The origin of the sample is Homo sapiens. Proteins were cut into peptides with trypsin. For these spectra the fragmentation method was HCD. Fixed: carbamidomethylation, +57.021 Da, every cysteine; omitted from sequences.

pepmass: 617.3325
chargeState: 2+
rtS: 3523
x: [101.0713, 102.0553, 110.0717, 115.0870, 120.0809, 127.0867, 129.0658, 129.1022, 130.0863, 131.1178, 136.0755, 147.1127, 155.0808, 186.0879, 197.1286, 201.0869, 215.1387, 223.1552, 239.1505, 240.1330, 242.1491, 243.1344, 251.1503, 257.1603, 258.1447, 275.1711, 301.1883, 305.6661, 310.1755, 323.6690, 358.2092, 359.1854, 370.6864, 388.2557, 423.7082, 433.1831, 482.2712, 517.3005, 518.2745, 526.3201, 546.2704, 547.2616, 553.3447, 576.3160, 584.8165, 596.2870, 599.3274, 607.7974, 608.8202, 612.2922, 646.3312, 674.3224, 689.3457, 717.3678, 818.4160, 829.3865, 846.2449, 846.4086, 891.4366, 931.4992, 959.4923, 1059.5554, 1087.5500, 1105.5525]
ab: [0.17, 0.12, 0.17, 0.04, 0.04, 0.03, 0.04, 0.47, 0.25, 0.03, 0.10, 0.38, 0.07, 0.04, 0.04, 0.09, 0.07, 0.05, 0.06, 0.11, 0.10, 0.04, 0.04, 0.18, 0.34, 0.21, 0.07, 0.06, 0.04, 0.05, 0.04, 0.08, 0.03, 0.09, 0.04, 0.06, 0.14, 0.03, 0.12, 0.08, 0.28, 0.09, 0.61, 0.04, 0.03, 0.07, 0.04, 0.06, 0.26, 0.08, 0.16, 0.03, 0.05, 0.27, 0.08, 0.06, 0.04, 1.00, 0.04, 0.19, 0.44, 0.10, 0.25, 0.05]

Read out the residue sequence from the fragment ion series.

The precursor at m/z 617.3325, charge 2+, has a neutral mass of 1232.650 Da.

y series (read from the C-terminus; start 19.018, water plus a proton):
y1 147.1127: +128.0949 = K
y2 275.1711: +128.0584 = Q
y3 388.2557: +113.0846 = L/I
y4 517.3005: +129.0448 = E
Difference between MH+ and the last y ion: 716.36 = a stretch that the mass alone does not identify

b ions: N-terminus first, starting mass one proton (1.007):
b 547.2616: +546.2543 = a stretch that the mass alone does not identify
b 646.3312: +99.0696 = V
b 717.3678: +71.0366 = A
b 846.4086: +129.0408 = E
b 959.4923: +113.0837 = L/I
b 1087.5500: +128.0577 = Q
Gap from the last b ion to MH+ - H2O: 128.10 = K

That gives {546.2543}VAELQK; these steps do not settle the rest. L stands for leucine or isoleucine, which have the same mass.

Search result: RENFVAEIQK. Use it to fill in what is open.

546.2543: RENF, 546.255 by calculation
Its calculated mass is 1232.651 Da, and the precursor gives 1232.650.

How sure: 0.99
Fragment annotation:
* 846.4086 = b(7)
* 129.1022 = y(1)-H2O
* 959.4923 = b(8)
* 147.1127 = y(1)
* 258.1447 = y(2)-NH3
* 717.3678 = b(6)
* 608.8202 = precursor-NH3++
* 1087.5500 = b(9)
* 130.0863 = y(1)-NH3
* 275.1711 = y(2)
* 931.4992 = a(8)
* 257.1603 = y(2)-H2O
* 101.0713 = Q immonium
* 646.3312 = b(5)
* 102.0553 = E immonium
* 1059.5554 = y(9)-H2O
* 242.1491 = int IQ
* 388.2557 = y(3)
* 547.2616 = b(4)
* 201.0869 = int AE
* 818.4160 = a(7)
* 359.1854 = b(6)++
* 215.1387 = int EI-CO
* 829.3865 = b(7)-NH3
* 323.6690 = b(5)++
* 423.7082 = b(7)++
* 120.0809 = F immonium
* 243.1344 = int EI
* 517.3005 = y(4)